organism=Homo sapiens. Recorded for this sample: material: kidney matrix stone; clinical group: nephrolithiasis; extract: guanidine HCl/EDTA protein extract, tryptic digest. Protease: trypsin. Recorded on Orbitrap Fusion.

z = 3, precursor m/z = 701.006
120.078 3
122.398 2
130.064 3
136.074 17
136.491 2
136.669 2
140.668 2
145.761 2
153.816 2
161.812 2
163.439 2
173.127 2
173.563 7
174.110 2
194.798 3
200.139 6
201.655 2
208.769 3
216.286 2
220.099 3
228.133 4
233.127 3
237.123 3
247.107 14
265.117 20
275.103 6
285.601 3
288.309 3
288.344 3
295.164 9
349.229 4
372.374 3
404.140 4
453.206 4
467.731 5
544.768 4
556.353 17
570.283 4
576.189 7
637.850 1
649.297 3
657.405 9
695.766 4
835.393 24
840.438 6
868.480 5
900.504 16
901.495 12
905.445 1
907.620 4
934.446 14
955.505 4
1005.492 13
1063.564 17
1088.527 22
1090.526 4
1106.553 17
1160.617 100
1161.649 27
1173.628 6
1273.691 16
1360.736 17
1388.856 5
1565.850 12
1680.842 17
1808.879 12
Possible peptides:
#1 EYEDGFSLPYGWTPGVKR - 0.99
Matched intensity: 46%; Bonds covered: 9 of 17; Organism: Homo sapiens; Neutral mass: 2099.996 Da; Termini: one end was not made by the enzyme; Order not fixed by the main ion series: E1-Y2, D4-F6, G11-W12, P14-R18
Ion assignments:
120.078 immonium F
136.074 immonium Y
265.117 a2
275.103 b2-H2O
404.140 b3-H2O
556.353 y5
576.189 b5-H2O
657.405 y6
840.438 y15++
900.504 y8
1063.564 y9
1160.617 y10
1273.691 y11
1360.736 y12
1808.879 y16